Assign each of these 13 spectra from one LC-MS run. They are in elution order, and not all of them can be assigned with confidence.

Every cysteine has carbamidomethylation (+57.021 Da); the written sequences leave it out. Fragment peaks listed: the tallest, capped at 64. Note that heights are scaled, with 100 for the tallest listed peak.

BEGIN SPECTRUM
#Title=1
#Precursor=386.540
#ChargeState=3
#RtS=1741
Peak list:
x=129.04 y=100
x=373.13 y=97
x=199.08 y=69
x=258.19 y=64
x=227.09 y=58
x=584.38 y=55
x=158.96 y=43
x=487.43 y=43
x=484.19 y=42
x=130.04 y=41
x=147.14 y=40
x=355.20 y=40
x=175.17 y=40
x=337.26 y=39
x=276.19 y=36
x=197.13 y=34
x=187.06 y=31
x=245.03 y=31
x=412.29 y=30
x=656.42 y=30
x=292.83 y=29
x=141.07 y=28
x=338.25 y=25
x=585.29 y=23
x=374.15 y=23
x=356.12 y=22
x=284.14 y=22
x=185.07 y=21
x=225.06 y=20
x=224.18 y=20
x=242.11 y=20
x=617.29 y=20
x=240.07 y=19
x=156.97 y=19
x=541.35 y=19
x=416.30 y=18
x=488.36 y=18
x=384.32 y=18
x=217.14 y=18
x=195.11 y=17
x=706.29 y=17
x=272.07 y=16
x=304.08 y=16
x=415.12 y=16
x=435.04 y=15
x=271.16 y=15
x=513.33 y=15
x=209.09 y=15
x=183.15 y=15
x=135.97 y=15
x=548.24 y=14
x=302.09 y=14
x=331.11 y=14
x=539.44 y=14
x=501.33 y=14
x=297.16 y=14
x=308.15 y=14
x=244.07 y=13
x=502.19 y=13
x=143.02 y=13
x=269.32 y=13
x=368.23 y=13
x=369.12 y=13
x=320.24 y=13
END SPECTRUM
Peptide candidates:
* KLLGEDEPEK - 0.99
Formula: C50H84N12O19
Calculated mass: 1156.5976 Da
What each peak is: 373.13 (y3) | 147.14 (y1) | 355.20 (b3) | 337.26 (b3-H2O) | 276.19 (y2) | 412.29 (b4) | 656.42 (b6) | 374.15 (y3 M+1) | 224.18 (b2-H2O) | 242.11 (b2) | 617.29 (y5) | 541.35 (b5) | 384.32 (a4 or b7-H2O++) | 271.16 (b5++)

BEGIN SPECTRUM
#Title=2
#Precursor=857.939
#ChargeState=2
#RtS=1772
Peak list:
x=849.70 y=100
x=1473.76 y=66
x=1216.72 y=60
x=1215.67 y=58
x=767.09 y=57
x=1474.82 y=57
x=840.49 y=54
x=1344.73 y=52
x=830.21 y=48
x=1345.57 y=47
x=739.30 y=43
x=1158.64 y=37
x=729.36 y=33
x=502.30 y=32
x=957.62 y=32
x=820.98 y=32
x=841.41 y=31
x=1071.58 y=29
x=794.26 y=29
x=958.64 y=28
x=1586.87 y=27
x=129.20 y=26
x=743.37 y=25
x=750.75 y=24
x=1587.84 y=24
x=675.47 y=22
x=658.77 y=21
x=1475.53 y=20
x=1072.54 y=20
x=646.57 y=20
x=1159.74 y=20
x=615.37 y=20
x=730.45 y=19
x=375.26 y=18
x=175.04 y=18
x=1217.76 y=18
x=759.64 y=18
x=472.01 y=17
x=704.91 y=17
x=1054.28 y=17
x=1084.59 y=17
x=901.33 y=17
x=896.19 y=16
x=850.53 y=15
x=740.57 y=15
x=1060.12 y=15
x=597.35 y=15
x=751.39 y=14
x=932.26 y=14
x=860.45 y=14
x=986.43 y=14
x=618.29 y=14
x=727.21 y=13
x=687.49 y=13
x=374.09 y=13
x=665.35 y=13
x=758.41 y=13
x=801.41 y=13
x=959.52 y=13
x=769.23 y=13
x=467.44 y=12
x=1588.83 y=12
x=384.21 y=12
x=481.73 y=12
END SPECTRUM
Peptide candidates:
* KLEEGSNVENLQAQR - 0.99
Formula: C70H119N23O27
Calculated mass: 1713.8646 Da
What each peak is: 1473.76 (y13) | 1215.67 (y11) | 1474.82 (y13 M+1) | 840.49 (b8-NH3 or y7-H2O) | 1344.73 (y12) | 1345.57 (y12 M+1) | 1158.64 (y10) | 729.36 (y6) | 502.30 (y4) | 957.62 (y8) | 1071.58 (y9) | 1586.87 (y14) | 1587.84 (y14 M+1) | 1072.54 (y9 M+1) | 1159.74 (y10 M+1) | 615.37 (y5) | 730.45 (y6 M+1) | 175.04 (y1) | 597.35 (y5-H2O) | 986.43 (b9) | 758.41 (b7)

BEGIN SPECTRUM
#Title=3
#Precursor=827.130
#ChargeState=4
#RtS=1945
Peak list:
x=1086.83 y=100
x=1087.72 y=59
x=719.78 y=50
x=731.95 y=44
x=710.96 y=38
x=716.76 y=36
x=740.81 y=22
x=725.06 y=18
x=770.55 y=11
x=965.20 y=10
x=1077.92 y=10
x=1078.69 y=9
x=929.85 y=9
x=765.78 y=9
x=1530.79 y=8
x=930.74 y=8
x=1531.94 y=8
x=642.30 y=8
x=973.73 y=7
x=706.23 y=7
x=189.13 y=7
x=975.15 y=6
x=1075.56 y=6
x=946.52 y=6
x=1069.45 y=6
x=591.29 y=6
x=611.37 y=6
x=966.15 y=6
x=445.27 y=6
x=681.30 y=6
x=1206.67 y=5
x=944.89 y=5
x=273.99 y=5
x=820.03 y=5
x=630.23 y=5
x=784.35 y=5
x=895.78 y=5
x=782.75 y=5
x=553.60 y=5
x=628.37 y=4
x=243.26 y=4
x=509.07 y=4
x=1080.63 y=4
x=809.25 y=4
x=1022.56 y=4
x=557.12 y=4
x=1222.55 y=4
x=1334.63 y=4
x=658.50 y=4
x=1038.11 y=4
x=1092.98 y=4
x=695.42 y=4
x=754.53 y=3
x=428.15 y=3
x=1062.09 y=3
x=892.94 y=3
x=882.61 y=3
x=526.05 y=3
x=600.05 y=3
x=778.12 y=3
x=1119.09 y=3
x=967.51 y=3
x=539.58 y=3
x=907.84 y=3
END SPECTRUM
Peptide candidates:
* DTSDATGTDNGVPESAEKPVQMETDSKAEAPK - 0.90
Formula: C134H217N37O58S
Calculated mass: 3304.4889 Da
What each peak is: 1086.83 (y20++) | 725.06 (y20+++) | 1077.92 (y20-H2O++ or y20-NH3++) | 929.85 (y17++) | 765.78 (y14++) | 1530.79 (y14) | 973.73 (y18++) | 189.13 (a2) | 1075.56 (y10) | 946.52 (y9) | 591.29 (b6) | 1206.67 (y11) | 630.23 (b7-H2O) | 1334.63 (y12) | 1038.11 (y19++)

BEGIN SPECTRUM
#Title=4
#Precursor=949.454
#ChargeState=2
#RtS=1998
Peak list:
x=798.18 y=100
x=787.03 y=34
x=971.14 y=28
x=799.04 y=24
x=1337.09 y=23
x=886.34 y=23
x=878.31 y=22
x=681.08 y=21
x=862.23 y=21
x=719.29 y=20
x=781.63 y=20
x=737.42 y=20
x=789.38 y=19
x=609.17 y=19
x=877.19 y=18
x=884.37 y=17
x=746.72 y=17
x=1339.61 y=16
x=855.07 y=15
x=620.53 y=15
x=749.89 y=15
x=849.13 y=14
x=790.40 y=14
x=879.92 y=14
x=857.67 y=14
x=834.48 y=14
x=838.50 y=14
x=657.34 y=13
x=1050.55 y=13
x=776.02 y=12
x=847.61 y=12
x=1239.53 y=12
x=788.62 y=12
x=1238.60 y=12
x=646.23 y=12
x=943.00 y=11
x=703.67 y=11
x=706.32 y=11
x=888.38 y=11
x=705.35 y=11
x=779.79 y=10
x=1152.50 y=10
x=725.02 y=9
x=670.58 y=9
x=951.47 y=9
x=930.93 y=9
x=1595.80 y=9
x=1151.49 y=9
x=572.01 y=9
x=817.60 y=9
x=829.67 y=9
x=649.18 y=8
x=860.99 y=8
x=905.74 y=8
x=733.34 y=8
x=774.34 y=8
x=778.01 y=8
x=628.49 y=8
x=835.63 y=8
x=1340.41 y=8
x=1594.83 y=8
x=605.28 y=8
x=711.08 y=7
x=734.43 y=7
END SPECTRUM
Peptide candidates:
* FGVPSATSTTDKTEEEAK - 0.99
Formula: C80H128N20O33
Calculated mass: 1896.8953 Da
Organism: Arabidopsis thaliana
What each peak is: 798.18 (y15++) | 719.29 (a8) | 1339.61 (y12) | 834.48 (y7) | 1050.55 (y9) | 847.61 (y16++) | 1238.60 (y11) | 706.32 (y6) | 670.58 (y12++) | 1595.80 (y15 M+1) | 1151.49 (y10) | 835.63 (y7 M+1) | 1340.41 (y12 M+1) | 1594.83 (y15) | 605.28 (y5)

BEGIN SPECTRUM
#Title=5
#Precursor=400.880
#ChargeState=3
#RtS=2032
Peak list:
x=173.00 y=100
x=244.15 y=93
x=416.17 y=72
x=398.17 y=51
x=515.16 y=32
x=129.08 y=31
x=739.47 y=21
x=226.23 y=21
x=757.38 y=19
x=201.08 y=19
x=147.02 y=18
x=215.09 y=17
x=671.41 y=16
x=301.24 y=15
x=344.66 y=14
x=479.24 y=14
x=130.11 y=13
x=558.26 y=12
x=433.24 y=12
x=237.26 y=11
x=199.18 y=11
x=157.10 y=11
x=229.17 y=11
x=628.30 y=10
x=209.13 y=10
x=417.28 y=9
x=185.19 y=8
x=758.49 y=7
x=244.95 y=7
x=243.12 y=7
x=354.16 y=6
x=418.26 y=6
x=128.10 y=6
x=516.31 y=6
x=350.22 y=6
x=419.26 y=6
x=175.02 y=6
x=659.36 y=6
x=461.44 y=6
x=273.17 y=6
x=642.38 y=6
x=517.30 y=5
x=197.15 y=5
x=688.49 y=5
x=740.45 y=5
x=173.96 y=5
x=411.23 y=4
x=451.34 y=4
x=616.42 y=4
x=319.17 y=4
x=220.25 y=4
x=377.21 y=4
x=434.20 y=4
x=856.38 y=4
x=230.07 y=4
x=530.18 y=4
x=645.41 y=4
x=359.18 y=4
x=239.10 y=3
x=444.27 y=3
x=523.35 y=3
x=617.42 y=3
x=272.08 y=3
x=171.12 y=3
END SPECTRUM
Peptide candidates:
* ENTQIEKNPK - 0.35
* anything else - 0.65
What each peak is: 173.00 (b3++) | 244.15 (y2) | 129.08 (y1-H2O) | 226.23 (y2-H2O or b2-H2O) | 147.02 (y1) | 479.24 (y8++ or b8++) | 237.26 (b4++) | 856.38 (y7)

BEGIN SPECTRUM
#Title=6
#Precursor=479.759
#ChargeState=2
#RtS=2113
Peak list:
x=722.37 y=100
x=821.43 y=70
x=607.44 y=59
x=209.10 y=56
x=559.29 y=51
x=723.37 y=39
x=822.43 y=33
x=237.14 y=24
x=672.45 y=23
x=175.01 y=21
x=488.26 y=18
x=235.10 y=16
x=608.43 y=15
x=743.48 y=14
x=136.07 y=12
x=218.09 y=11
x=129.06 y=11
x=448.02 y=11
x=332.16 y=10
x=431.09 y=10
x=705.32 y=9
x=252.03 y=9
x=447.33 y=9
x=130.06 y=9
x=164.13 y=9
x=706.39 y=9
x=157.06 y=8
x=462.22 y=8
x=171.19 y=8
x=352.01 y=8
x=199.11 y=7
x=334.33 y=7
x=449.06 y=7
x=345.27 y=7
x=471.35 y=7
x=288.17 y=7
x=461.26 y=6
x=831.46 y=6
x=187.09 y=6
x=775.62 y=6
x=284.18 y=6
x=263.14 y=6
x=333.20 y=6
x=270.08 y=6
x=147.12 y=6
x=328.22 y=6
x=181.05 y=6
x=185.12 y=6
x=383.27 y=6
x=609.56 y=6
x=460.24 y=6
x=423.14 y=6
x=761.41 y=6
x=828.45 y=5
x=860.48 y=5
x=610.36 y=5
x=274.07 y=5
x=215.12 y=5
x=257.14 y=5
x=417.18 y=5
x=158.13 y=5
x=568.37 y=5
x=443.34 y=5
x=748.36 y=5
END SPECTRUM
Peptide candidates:
* HVDFSVVR - 0.99
Formula: C43H67N13O12
Calculated mass: 957.5032 Da
What each peak is: 722.37 (y6) | 821.43 (y7) | 607.44 (y5) | 209.10 (a2) | 723.37 (y6 M+1) | 822.43 (y7 M+1) | 237.14 (b2) | 175.01 (y1) | 608.43 (y5 M+1) | 705.32 (y6-NH3) | 157.06 (y1-H2O) | 460.24 (y4) | 274.07 (y2) | 257.14 (y2-NH3) | 443.34 (y4-NH3)

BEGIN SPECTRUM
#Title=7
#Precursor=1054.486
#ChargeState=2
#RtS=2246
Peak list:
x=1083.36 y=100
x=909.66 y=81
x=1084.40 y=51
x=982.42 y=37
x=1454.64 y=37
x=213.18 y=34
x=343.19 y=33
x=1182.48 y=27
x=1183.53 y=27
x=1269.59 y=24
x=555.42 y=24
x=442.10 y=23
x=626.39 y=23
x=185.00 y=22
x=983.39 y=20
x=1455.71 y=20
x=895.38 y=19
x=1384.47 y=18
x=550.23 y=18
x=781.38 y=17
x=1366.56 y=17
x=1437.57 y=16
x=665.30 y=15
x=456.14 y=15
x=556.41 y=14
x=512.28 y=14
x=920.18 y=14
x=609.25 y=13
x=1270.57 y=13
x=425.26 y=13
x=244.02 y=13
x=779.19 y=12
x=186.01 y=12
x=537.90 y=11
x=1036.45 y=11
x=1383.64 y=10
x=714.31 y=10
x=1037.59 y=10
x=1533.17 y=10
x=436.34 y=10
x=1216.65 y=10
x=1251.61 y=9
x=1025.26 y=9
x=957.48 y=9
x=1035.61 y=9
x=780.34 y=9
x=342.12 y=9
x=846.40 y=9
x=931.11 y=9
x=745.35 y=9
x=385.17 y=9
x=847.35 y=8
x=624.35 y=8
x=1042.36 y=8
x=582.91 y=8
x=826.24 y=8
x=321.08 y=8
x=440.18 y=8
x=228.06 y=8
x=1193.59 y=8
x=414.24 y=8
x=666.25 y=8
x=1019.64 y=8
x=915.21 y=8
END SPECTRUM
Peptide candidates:
* VIVQDVANSVTSDDDNDSSK - 0.99
Formula: C84H138N24O39
Calculated mass: 2106.9553 Da
What each peak is: 1083.36 (y10) | 1084.40 (y10 M+1) | 982.42 (y9) | 1454.64 (y14) | 213.18 (b2) | 1182.48 (y11) | 1269.59 (y12) | 555.42 (b5) | 626.39 (a6) | 983.39 (y9 M+1) | 1455.71 (y14 M+1) | 895.38 (y8) | 550.23 (y5) | 1366.56 (y13-NH3) | 1437.57 (y14-NH3) | 665.30 (y6) | 1270.57 (y12 M+1) | 1383.64 (y13) | 436.34 (y4) | 780.34 (y7) | 582.91 (y11-H2O++) | 321.08 (y3) | 440.18 (b4) | 666.25 (y6 M+1)

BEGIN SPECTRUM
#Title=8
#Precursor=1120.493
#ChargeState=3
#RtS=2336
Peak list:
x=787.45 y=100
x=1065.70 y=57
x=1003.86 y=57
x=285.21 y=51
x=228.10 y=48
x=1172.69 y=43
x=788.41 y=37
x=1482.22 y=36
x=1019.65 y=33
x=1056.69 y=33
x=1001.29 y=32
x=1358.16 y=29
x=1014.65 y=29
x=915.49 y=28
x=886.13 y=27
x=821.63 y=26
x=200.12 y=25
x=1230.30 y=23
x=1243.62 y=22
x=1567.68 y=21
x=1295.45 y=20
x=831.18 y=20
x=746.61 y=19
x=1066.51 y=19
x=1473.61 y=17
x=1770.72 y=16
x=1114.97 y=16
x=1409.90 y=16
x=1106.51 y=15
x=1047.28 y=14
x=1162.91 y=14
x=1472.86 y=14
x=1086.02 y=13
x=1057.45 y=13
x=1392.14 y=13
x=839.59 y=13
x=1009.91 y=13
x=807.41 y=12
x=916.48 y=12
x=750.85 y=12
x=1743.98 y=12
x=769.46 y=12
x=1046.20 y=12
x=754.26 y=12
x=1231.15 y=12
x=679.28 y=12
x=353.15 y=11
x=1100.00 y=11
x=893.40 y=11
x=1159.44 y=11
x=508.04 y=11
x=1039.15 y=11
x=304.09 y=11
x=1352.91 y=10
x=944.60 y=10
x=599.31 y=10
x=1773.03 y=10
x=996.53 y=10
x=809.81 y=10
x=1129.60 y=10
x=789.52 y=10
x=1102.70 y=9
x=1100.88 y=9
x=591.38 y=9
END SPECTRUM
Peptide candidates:
* NLGLGSDDEDDVEDDEGGGINGGDVKPVTGEER - 0.99
Formula: C134H211N39O62
Calculated mass: 3358.4557 Da
What each peak is: 787.45 (y7) | 1065.70 (y21++) | 285.21 (b3) | 228.10 (b2) | 1172.69 (y23++) | 788.41 (y7 M+1) | 1056.69 (y21-H2O++) | 1001.29 (y20++) | 1014.65 (y9) | 915.49 (y8) | 886.13 (y18++) | 821.63 (y17++) | 200.12 (a2) | 1230.30 (y24++) | 1243.62 (y12) | 1409.90 (y27++) | 1472.86 (y29-H2O++) | 916.48 (y8 M+1) | 769.46 (y7-H2O) | 679.28 (y13++) | 508.04 (y9++) | 304.09 (y2) | 996.53 (y9-H2O) | 1129.60 (y10) | 591.38 (y5)

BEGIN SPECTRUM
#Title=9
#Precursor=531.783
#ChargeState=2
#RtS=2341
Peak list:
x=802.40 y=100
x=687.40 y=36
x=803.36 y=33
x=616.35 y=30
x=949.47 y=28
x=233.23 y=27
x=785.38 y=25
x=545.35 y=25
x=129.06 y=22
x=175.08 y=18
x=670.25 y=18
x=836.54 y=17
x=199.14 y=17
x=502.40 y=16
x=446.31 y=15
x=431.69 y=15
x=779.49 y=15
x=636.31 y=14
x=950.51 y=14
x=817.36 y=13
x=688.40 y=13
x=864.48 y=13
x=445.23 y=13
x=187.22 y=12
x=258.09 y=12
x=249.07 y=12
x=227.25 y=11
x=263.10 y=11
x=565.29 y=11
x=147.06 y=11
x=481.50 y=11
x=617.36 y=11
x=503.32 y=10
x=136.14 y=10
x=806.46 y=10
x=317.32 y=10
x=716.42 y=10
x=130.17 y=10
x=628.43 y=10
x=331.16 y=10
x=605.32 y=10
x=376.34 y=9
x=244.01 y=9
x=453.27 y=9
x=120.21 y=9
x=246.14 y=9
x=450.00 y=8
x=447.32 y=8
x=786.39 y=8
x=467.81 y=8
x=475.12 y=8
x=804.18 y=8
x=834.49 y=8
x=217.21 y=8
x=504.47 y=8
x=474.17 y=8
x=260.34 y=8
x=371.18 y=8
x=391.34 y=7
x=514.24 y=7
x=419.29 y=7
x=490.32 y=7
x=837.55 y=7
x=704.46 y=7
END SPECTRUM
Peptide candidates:
* LFDAAVEAAR - 0.99
Formula: C47H75N13O15
Calculated mass: 1061.5506 Da
What each peak is: 802.40 (y8) | 687.40 (y7) | 803.36 (y8 M+1) | 616.35 (y6) | 949.47 (y9) | 233.23 (a2) | 785.38 (y8-NH3) | 545.35 (y5) | 175.08 (y1) | 446.31 (y4) | 950.51 (y9 M+1) | 817.36 (b8) | 688.40 (y7 M+1) | 317.32 (y3) | 376.34 (b3) | 120.21 (imm F) | 246.14 (y2) | 786.39 (y8-NH3 M+1) | 419.29 (a4) | 490.32 (a5)

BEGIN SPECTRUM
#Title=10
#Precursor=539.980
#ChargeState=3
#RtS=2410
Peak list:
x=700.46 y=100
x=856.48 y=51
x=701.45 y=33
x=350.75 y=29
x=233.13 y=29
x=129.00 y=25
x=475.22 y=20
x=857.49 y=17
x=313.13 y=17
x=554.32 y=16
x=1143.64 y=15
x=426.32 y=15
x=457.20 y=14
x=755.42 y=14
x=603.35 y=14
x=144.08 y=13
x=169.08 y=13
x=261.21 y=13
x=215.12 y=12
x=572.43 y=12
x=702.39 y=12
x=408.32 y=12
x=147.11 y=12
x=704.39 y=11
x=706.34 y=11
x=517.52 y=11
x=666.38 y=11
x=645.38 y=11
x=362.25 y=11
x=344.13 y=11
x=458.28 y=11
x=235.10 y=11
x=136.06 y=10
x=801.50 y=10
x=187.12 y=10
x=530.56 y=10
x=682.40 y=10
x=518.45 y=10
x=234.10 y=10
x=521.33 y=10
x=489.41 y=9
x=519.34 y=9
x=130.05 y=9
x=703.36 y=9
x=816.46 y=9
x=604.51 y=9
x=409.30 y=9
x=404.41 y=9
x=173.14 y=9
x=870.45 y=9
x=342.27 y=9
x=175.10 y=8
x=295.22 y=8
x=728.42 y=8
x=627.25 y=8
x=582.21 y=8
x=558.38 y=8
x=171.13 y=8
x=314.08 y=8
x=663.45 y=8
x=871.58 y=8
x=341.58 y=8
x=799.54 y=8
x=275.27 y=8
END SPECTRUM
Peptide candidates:
* M(ox)ITISTVGVPNTIKK - 0.99
Formula: C71H128N18O22S
Calculated mass: 1616.9171 Da
Organism: Arabidopsis thaliana
What each peak is: 700.46 (y6) | 856.48 (y8) | 701.45 (y6 M+1) | 350.75 (y6++) | 233.13 (a2) | 475.22 (b4) | 857.49 (y8 M+1) | 1143.64 (y11) | 457.20 (b4-H2O) | 603.35 (y5) | 261.21 (b2 or y7-H2O+++) | 572.43 (y11++) | 147.11 (y1) | 645.38 (b6-H2O) | 362.25 (b3) | 344.13 (b3-H2O) | 682.40 (y6-H2O) | 489.41 (y4) | 799.54 (y7) | 275.27 (y2)

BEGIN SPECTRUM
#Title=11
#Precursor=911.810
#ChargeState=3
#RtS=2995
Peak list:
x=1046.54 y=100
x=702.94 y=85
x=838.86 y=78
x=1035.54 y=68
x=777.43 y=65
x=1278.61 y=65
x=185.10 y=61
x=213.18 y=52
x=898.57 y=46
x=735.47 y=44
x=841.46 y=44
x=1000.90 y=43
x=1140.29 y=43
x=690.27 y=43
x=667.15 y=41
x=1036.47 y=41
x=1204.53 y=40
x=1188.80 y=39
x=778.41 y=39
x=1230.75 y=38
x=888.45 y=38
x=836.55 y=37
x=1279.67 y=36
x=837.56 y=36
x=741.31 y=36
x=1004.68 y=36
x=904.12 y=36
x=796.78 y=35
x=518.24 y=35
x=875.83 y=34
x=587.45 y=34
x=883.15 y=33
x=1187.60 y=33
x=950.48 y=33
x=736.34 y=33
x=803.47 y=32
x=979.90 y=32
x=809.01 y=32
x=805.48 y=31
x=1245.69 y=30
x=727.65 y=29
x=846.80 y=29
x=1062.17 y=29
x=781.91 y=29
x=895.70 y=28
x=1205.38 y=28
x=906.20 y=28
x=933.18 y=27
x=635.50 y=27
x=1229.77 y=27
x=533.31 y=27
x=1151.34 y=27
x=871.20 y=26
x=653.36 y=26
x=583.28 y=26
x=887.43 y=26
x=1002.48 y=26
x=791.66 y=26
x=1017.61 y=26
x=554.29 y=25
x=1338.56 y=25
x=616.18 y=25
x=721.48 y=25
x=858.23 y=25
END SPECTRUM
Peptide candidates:
* IVLEGVDKFNNLIGSVHYSDGETVK - 0.90
Formula: C122H193N31O40
Calculated mass: 2732.4021 Da
What each peak is: 1035.54 (y9) | 1278.61 (y12) | 213.18 (b2) | 898.57 (y8) | 735.47 (y7) | 1140.29 (y21++) | 667.15 (b18+++) | 1036.47 (y9 M+1) | 1204.53 (y22++) | 836.55 (b8-H2O) | 1279.67 (y12 M+1) | 1004.68 (y18++) | 796.78 (b22+++) | 518.24 (y9++) | 803.47 (y22+++) | 1062.17 (y19++) | 906.20 (p-H2O+++) | 1229.77 (b11) | 533.31 (y5) | 791.66 (b15-H2O++) | 1017.61 (y9-H2O)

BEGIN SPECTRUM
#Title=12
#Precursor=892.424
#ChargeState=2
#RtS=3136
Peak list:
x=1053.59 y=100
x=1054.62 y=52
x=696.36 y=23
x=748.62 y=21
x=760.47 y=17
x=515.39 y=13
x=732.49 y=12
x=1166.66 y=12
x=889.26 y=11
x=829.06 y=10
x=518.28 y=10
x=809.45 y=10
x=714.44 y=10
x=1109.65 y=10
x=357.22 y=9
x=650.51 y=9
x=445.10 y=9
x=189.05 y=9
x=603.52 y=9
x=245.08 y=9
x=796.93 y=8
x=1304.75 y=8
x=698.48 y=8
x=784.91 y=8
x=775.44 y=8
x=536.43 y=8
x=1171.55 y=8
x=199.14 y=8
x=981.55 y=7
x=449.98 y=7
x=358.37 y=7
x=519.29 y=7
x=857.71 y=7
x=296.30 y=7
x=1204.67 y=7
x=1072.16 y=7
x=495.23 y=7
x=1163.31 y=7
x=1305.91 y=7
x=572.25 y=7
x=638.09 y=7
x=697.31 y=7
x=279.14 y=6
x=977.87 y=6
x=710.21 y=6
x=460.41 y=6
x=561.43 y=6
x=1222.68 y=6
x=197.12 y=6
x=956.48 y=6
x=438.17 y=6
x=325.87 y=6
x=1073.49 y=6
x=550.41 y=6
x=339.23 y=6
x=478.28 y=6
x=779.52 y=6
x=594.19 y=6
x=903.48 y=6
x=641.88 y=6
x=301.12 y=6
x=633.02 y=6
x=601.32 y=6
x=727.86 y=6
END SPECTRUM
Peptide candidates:
* GMEEGNLPFICLEFK - 0.99
Formula: C80H122N18O24S2
Calculated mass: 1782.8321 Da
What each peak is: 1053.59 (y8) | 1054.62 (y8 M+1) | 696.36 (y5) | 1166.66 (y9) | 518.28 (y4-H2O or y8-H2O++) | 809.45 (y6) | 714.44 (b7-NH3) | 189.05 (b2) | 536.43 (y4) | 697.31 (y5 M+1) | 956.48 (y7) | 301.12 (b3-NH3) | 601.32 (b6-NH3)

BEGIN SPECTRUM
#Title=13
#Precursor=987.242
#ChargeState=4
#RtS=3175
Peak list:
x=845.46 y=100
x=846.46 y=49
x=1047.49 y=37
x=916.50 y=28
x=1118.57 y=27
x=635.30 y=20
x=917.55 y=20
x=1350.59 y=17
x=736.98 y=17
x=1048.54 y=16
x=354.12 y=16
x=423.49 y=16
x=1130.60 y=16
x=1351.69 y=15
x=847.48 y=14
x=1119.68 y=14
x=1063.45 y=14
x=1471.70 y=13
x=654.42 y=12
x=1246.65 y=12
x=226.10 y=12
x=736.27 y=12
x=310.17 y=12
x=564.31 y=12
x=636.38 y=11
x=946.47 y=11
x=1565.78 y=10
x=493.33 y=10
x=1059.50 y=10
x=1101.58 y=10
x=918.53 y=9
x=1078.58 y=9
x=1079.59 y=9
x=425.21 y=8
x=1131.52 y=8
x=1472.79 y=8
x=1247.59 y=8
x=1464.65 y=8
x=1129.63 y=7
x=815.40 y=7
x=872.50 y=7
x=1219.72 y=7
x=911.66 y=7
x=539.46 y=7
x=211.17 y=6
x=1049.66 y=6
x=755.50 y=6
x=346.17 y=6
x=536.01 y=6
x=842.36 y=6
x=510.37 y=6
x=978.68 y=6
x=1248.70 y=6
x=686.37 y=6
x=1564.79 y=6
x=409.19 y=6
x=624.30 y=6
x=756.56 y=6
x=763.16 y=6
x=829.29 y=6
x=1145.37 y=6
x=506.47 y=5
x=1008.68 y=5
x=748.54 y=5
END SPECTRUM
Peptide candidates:
* VDKETLEMLASLGMSDTPGISAVEPQQAMAPIAAFGGGR - 0.90
Formula: C169H277N45O57S3
Calculated mass: 3944.9322 Da
Organism: Arabidopsis thaliana
What each peak is: 845.46 (y9) | 846.46 (y9 M+1) | 1047.49 (y11) | 916.50 (y10) | 1118.57 (y12) | 635.30 (y7) | 917.55 (y10 M+1) | 1350.59 (b26++) | 1048.54 (y11 M+1) | 423.49 (y9++) | 1130.60 (b10) | 1119.68 (y12 M+1) | 1063.45 (y22++) | 1471.70 (y15) | 1246.65 (y13) | 564.31 (y6) | 946.47 (b8) | 493.33 (y5) | 1059.50 (b9) | 1101.58 (y12-NH3) | 1131.52 (b10 M+1) | 1472.79 (y15 M+1) | 1247.59 (y13 M+1) | 815.40 (b7) | 911.66 (b17++) | 346.17 (y4) | 686.37 (b6) | 748.54 (y8)

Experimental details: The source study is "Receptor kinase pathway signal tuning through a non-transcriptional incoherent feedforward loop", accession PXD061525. Organism: Arabidopsis thaliana. Experimental condition: treatment: CLE45 peptide; material: roots; dose: 20 nM; time: 3 h treatment; extract: anti-GFP immunoprecipitate, gel lane 15-250 kDa. Digestion enzyme: trypsin. Recorded on Orbitrap Fusion. Fragment masses are of low resolution, good to about 0.5 m/z.